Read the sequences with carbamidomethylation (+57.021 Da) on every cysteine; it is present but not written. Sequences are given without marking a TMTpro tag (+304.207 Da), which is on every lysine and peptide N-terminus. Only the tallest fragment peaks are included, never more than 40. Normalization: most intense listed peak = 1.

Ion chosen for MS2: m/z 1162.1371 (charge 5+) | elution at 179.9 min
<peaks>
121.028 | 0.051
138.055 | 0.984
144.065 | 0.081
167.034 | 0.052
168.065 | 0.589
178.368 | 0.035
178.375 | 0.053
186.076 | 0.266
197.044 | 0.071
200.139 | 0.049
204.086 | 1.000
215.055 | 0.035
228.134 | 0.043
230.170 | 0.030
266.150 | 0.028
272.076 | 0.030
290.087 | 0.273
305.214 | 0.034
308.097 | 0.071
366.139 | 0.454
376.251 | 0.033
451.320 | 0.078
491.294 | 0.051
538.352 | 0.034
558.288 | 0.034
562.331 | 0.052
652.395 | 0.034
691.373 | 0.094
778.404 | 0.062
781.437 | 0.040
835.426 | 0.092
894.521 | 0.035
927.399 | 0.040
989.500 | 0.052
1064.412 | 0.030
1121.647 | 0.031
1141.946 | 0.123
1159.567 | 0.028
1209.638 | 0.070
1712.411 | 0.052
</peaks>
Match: AFENVTDLQWLILDHNLLENSK carrying about 2586 Da of N-glycan of unsettled composition
Probability: 0.90
Fragment assignments: oxonium HexNAc fragment 138.055, oxonium HexNAc fragment 144.065, oxonium HexNAc-2H2O 168.065, oxonium HexNAc-H2O 186.076, int. NL-CO 200.139, oxonium HexNAc 204.086, int. NL 228.134, oxonium NeuGc-H2O 290.087, whole tag 305.214, oxonium NeuGc 308.097, oxonium HexHexNAc 366.139, b1 376.251, y1 451.320, y2 538.352, y3 652.395, y4 781.437, y5 894.521, y7 1121.647, Y1+++ 1141.946, Y2+++ 1209.638, Y1++ 1712.411

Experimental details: Sample organism: Mus musculus. Sample conditions: material: pancreas tissue; extract: phosphopeptide enrichment (Fe-NTA). Cleavage enzyme: trypsin. Precursors were fragmented using HCD; instrument: Orbitrap Fusion Lumos.